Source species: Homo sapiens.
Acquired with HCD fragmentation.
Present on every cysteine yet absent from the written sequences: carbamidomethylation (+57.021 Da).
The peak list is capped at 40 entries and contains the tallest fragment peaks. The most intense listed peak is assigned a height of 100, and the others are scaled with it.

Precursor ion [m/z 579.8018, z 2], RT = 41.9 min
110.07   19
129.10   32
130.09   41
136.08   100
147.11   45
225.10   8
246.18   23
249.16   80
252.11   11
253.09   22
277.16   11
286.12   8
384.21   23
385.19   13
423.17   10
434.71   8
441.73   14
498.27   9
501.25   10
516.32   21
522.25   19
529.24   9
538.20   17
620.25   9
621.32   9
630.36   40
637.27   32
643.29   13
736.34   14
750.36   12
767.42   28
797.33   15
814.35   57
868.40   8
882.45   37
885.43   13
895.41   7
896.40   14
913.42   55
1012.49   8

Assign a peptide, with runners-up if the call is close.
YLDHNGNVVK
Probability: 99%
Alternatives: none in contention

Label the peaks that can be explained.
y(1) 147.11, y(2) 246.18, y(5) 516.32, y(6) 630.36, y(7) 767.42, y(7)++ 384.21, y(8) 882.45, y(8)++ 441.73, y(9)++ 498.27, b(2) 277.16, b(4) 529.24, b(5) 643.29, b(7) 814.35, b(8) 913.42, b(9) 1012.49, y(1)-H2O 129.10, y(1)-NH3 130.09, b(7)-NH3 797.33, b(8)-H2O 895.41, b(8)-NH3 896.40, a(2) 249.16, a(4) 501.25, a(8) 885.43, int. DH-CO 225.10, int. HN 252.11, int. DH 253.09, int. NGN 286.12, int. NGNV 385.19, int. HNGN 423.17, imm H 110.07, imm Y 136.08